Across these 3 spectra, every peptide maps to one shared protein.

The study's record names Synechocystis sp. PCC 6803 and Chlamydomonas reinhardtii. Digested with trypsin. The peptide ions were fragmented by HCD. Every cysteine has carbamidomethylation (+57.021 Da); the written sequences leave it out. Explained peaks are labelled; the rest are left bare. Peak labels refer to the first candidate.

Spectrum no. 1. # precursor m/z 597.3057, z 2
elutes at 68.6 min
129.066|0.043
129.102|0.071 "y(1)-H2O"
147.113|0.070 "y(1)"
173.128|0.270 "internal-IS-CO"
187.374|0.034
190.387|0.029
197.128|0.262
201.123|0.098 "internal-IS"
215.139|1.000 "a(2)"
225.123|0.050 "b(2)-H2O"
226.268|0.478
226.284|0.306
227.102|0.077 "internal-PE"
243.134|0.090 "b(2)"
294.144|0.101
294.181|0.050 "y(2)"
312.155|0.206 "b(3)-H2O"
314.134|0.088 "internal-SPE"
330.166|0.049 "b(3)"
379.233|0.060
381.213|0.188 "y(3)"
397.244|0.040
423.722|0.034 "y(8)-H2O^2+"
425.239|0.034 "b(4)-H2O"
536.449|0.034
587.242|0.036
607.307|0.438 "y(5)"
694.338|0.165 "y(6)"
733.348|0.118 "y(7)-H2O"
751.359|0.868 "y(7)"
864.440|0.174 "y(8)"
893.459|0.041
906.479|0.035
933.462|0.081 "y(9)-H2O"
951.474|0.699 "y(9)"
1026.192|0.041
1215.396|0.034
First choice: EISLGSPESFK
Estimated confidence: 0.99

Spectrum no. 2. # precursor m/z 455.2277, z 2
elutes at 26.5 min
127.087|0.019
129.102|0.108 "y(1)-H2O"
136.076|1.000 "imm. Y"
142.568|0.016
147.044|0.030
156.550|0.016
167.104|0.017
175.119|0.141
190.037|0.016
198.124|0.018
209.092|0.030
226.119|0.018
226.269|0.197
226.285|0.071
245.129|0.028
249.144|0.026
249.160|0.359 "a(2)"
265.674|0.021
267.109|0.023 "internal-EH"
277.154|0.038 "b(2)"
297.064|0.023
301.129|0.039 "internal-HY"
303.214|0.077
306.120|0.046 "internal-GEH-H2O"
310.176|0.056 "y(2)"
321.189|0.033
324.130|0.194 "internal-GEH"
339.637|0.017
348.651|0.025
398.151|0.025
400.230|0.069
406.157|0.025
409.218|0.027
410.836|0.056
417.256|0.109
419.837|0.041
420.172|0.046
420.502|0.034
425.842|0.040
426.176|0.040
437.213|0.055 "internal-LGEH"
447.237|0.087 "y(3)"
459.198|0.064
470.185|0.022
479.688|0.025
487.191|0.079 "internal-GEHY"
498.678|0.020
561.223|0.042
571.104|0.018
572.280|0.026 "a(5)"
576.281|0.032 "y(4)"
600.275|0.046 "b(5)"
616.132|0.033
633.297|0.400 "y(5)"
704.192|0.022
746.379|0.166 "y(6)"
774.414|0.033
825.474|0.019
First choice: YLGEHYK
Estimated confidence: 0.98

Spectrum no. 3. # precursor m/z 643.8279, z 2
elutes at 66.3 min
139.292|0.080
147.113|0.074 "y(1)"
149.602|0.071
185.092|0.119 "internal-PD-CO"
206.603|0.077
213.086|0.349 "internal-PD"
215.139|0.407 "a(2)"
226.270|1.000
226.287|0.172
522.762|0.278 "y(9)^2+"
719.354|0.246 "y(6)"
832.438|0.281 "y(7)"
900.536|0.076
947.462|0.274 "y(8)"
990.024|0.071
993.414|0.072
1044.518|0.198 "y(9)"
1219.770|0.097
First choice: EIPDISENEIK
Estimated confidence: 0.99

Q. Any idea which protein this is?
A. DNA-directed RNA polymerase subunit beta C-terminal section (rpoB2, Q8HTL7, Chlamydomonas reinhardtii).

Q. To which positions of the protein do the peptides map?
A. EIPDISENEIK (198-208), YLGEHYK (389-395), EISLGSPESFK (540-550).

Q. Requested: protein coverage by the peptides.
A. The covered part amounts to 29 of 626 residues (5%).